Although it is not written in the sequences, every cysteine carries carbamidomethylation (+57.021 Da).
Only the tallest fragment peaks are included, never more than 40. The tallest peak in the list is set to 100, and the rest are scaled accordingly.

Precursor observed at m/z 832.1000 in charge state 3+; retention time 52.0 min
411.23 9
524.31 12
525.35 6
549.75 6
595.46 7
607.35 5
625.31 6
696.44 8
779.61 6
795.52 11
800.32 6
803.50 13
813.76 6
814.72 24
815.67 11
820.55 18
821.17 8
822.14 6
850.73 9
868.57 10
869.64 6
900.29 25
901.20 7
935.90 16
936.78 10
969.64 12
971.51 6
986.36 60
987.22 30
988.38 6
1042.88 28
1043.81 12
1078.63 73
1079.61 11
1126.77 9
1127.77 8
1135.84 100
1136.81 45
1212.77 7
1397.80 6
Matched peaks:
| m/z | ion |
|---|---|
| 595.46 | y4 |
| 868.57 | y7 +SGE |
| 969.64 | y8 +T |
| 1212.77 | y10 +DK |
| 800.32 | y14(2+) |
| 850.73 | y15(2+) +T |
| 900.29 | y16(2+) +V |
| 935.90 | y17(2+) +A |
| 986.36 | y18(2+) +T |
| 1042.88 | y19(2+) +L |
| 1135.84 | y21(2+) +DA |
| 803.50 | y22(3+) +H |
| 411.23 | b4 |
| 524.31 | b5 +L |
| 625.31 | b6 +T |
| 696.44 | b7 +A |
| 795.52 | b8 +V |
| 1397.80 | b14 |
| 1126.77 | y21-H2O(2+) |
| 607.35 | b6-H2O |
| 869.64 | y7+i |
Putative peptide: SHDALTAVTSLSVDKTSGEK[Acetyl]HLR
Confidence in the match: probable
Mods: acetylation on K20 | Theoretical neutral mass: 2493.2823 Da | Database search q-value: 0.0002 | Order not fixed by the main ion series: D3-A4, S10-V13, S17-E19, K20-R23

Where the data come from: Enzyme used for proteolysis: trypsin. Data were collected with CID fragmentation on LTQ Orbitrap Elite. Fragments were measured at unit resolution, so match them within 0.5 m/z.